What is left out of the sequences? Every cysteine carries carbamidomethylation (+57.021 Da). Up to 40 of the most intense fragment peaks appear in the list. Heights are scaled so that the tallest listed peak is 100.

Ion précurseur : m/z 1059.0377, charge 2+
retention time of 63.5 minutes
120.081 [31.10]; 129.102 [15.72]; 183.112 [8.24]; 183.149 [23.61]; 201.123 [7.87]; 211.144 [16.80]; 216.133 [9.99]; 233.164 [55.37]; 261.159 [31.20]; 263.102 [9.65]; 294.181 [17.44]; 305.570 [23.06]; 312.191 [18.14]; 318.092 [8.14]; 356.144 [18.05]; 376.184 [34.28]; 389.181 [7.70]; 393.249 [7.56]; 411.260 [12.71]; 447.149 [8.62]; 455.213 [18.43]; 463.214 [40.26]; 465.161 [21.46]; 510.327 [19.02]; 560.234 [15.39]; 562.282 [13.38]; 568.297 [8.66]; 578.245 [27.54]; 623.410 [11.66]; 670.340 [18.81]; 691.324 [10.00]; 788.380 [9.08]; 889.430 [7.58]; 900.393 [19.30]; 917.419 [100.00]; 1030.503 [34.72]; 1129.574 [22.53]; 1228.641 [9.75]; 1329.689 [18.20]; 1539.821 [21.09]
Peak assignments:
| m/z | ion |
|---|---|
| 562.282 | y5 |
| 691.324 | y6 +E |
| 917.419 | y8 +PE |
| 1030.503 | y9 +L |
| 1129.574 | y10 +V |
| 1228.641 | y11 +V |
| 1329.689 | y12 +T |
| 1539.821 | y14 +PI |
| 261.159 | b2 +LF |
| 376.184 | b3 +D |
| 463.214 | b4 +S |
| 578.245 | b5 +D |
| 788.380 | b7 +PI |
| 889.430 | b8 +T |
| 900.393 | y8-NH3 |
| 560.234 | b5-H2O |
| 233.164 | a2 |
| 183.112 | internal TV-H2O |
| 183.149 | internal PI-CO |
| 201.123 | internal TV |
| 211.144 | internal PI |
| 216.133 | internal SK |
| 263.102 | internal FD |
| 294.181 | internal PIT-H2O |
| 312.191 | internal PIT |
| 318.092 | internal DSD |
| 356.144 | internal PEE |
| 411.260 | internal PITV |
| 455.213 | internal PEEV |
| 465.161 | internal FDSD |
| 510.327 | internal PITVV |
| 623.410 | internal PITVVL |
| 670.340 | internal PEEVSK |
| 120.081 | imm(F) |
Putative IDs:
#1 LFDSDPITVVLPEEVSKDN (99%)
Modifications: none
Monoisotopic mass: 2116.0576 Da
Explained intensity: 91%
Bonds covered: 11 of 18
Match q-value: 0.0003
From protein: Clusterin (Clu, Q06890)
Position in protein: 408-426
Observed mass: 2116.061 Da
Termini: one end was not made by the enzyme

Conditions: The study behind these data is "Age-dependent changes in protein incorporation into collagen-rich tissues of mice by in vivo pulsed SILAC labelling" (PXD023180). Source species: Mus musculus. Sample conditions: treatment: pulsed SILAC heavy lysine diet. The protease used was trypsin. Fragmentation technique: HCD.